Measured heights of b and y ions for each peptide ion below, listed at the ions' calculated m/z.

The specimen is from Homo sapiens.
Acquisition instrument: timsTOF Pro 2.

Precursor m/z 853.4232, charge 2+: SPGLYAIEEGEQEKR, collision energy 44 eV
1) '1403.633','37' b13
2) '1351.649','56' y11
3) '1188.585','66' y10
4) '1117.548','73' y9
5) '1004.464','16' y8
6) '960.467','44' b9
7) '875.422','19' y7
8) '831.425','60' b8
9) '746.379','68' y6
10) '702.382','72' b7
11) '689.358','36' y5
12) '589.298','71' b6
13) '518.261','58' b5
14) '432.257','77' y3
15) '355.198','34' b4
16) '303.214','100' y2
17) '242.114','52' b3

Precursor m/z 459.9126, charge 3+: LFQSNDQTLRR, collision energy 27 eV
1) '1117.571','24' y9
2) '989.512','16' y8
3) '934.427','5' b8
4) '673.410','26' y5
5) '632.823','74' y10++
6) '602.309','22' b10++
7) '559.289','100' y9++
8) '495.260','41' y8++
9) '451.744','44' y7++
10) '444.304','15' y3
11) '337.209','35' y5++

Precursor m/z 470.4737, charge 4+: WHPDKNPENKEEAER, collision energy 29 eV
1) '1101.517','12' y9
2) '1004.464','9' y8
3) '1004.458','19' b8
4) '875.422','16' y7
5) '875.416','18' b7
6) '778.371','15' y13++
7) '778.363','6' b6
8) '761.379','3' y6
9) '729.845','15' y12++
10) '672.331','21' y11++
11) '664.320','29' b5
12) '633.284','39' y5
13) '608.284','29' y10++
14) '551.262','100' y9++
15) '504.241','32' y4
16) '502.736','18' y8++
17) '502.733','36' b8++
18) '438.212','27' b7++
19) '381.193','24' y6++
20) '375.199','17' y3
21) '324.146','26' b2